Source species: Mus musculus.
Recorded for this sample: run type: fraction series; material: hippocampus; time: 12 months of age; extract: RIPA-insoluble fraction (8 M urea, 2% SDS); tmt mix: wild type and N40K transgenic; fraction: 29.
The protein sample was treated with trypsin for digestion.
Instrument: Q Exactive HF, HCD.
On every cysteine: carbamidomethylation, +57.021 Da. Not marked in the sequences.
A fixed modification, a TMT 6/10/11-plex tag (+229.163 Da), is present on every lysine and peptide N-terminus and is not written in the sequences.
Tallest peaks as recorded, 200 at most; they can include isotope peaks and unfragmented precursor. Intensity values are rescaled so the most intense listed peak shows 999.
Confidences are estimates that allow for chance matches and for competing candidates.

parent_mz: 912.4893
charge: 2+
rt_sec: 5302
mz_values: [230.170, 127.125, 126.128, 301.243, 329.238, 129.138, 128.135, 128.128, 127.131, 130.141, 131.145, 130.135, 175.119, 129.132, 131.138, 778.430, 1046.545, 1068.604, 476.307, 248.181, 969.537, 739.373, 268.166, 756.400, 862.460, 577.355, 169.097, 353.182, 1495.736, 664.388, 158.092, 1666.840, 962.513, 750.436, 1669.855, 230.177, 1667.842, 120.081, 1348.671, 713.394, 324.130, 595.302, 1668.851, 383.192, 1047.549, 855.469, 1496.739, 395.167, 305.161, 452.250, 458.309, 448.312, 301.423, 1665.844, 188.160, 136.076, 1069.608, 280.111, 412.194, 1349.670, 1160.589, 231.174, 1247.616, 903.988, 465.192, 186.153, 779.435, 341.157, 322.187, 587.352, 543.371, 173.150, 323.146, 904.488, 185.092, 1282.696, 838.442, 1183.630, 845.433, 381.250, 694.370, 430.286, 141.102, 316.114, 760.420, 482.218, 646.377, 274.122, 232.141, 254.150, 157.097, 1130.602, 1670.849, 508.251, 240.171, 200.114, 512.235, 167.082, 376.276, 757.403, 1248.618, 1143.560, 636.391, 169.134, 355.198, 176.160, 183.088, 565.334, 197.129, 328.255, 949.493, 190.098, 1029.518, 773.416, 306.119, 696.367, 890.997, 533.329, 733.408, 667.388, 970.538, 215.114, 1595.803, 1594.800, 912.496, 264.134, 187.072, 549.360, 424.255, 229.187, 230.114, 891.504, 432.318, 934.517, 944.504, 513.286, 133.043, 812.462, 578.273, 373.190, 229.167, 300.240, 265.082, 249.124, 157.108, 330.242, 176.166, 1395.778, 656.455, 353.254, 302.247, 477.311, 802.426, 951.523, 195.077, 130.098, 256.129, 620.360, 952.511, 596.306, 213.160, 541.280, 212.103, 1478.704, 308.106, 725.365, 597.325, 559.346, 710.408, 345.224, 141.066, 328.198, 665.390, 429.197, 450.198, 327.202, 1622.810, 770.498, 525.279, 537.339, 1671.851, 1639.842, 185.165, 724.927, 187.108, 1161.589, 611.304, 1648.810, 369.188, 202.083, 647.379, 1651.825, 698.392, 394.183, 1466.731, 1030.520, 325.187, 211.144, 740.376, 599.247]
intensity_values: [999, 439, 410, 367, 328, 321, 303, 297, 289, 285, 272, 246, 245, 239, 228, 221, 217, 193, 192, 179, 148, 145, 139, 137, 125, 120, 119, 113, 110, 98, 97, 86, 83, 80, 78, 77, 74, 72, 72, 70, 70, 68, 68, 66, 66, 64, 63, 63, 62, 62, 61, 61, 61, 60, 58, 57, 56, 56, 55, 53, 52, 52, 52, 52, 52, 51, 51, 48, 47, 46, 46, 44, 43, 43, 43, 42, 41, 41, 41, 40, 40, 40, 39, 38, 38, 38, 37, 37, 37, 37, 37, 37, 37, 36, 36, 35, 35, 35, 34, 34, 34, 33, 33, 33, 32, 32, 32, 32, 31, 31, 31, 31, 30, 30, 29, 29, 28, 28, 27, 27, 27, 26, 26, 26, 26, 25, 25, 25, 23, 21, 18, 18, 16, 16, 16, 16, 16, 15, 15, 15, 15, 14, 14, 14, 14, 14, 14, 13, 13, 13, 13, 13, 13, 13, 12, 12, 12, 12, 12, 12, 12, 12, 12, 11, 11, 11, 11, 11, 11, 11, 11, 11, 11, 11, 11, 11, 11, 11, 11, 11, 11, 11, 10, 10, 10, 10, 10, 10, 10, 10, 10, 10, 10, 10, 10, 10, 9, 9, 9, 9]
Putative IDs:
* VFTSNPSPAVLCFR (99%)
Mods: only the fixed ones | Elemental formula: C80[13C]4H131N20[15N]O22S | Theoretical neutral mass: 1822.9603 Da | Error: +2.1 ppm | Backbone bonds with an ion: 12 of 13 | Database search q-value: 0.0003 | From protein: F-BAR domain only protein 2 (Fcho2, Q3UQN2) | Protein positions: 583-596
Marked peaks:
mz,ion
230.17,whole tag
127.13,reporter
126.13,reporter
301.24,a(1)
329.24,b(1)
129.14,reporter
128.14,reporter
128.13,reporter
127.13,reporter
130.14,reporter
131.15,reporter
130.14,reporter
175.12,y(1)
129.13,reporter
131.14,reporter
778.43,b(5)
1046.55,y(9)
476.31,b(2)
739.37,y(13)-H2O^2+
268.17,int. PAV
862.46,y(7)
577.36,b(3)
169.10,int. PA
353.18,int. PSPA
1495.74,y(13)
664.39,b(4)
158.09,y(1)-NH3
962.51,b(7)
750.44,a(5)
120.08,imm. F
1348.67,y(12)
595.30,y(4)
1047.55,y(9) isotope
1496.74,y(13) isotope
305.16,y(2)-NH3
452.25,int. PSPAV
448.31,a(2)
280.11,int. CF-CO
1349.67,y(12) isotope
1160.59,y(10)
231.17,whole tag isotope
1247.62,y(11)
465.19,y(3)-NH3
779.44,b(5) isotope
322.19,y(2)
185.09,int. PS
845.43,y(7)-NH3
381.25,int. PAVL
694.37,y(5)
141.10,int. PA-CO
760.42,b(5)-H2O
482.22,y(3)
646.38,b(4)-H2O
274.12,int. LC
157.10,int. PS-CO
1130.60,b(9)
167.08,int. PS-H2O
1248.62,y(11) isotope
1143.56,y(10)-NH3
636.39,a(4)
355.20,int. SPAV
565.33,int. PSPAVL
949.49,y(8)
1029.52,y(9)-NH3
549.36,a(3)
934.52,a(7)
944.50,b(7)-H2O
133.04,imm. C(cam)
578.27,y(4)-NH3
373.19,int. VLC
249.12,int. FT
157.11,y(1)-H2O
330.24,b(1) isotope
302.25,a(1) isotope
477.31,b(2) isotope
256.13,int. SPA
596.31,y(4) isotope
213.16,int. VL
541.28,int. PAVLC
212.10,int. NP
1478.70,y(13)-NH3
308.11,int. CF
559.35,b(3)-H2O
665.39,b(4) isotope
450.20,int. FTSN
185.17,int. VL-CO
1161.59,y(10) isotope
202.08,int. SN
647.38,b(4)-H2O isotope
1030.52,y(9)-NH3 isotope